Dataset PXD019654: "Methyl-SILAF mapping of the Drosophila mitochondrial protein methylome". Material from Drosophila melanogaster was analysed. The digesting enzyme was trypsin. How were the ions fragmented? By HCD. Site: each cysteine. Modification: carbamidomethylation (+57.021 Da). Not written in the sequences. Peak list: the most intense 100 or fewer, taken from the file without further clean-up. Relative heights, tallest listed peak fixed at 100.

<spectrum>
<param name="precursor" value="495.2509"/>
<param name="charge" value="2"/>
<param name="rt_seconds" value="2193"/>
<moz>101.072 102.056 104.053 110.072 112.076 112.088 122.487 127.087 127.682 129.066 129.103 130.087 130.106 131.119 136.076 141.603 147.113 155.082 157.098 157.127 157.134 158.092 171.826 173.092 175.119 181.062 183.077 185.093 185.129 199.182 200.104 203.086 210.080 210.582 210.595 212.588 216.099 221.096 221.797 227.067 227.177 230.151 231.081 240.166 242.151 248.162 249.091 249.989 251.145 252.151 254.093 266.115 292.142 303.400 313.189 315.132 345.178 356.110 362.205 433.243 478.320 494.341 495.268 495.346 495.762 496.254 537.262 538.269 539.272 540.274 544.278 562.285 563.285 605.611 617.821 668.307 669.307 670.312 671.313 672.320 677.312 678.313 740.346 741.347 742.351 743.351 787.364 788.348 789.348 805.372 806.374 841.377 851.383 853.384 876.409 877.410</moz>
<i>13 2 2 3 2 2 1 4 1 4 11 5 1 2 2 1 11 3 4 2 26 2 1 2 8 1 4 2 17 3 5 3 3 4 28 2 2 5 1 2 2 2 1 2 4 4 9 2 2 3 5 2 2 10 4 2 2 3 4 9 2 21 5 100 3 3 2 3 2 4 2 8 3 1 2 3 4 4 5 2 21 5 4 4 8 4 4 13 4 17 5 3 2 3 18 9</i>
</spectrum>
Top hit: LAQDEANTK
Chance of being right: 99%
Other contenders: n/a
Chemical formula: C40H68N12O17 | Monoisotopic mass: 988.4825 Da | Matched intensity: 40% | Cleavages seen: 8 of 8 | Specificity: one end was not made by the enzyme | Order not shown by the fragments: none
Peak labels:
mz,ion
157.134,a2
677.312,y6
876.409,y8
805.372,y7
185.129,b2
101.072,Q immonium
788.348,y7-NH3
129.103,y1-H2O
147.113,y1
877.410,y8 iso1
433.243,y4
562.285,y5
678.313,y6 iso1
806.374,y7 iso1
130.087,y1-NH3
200.104,internal AQ
313.189,b3
248.162,y2
362.205,y3
789.348,y7-NH3 iso1
787.364,y7-H2O
563.285,y5 iso1
544.278,y5-H2O
345.178,y3-NH3
216.099,internal NT
102.056,E immonium
315.132,internal AQD
230.151,y2-H2O
130.106,y1-H2O iso1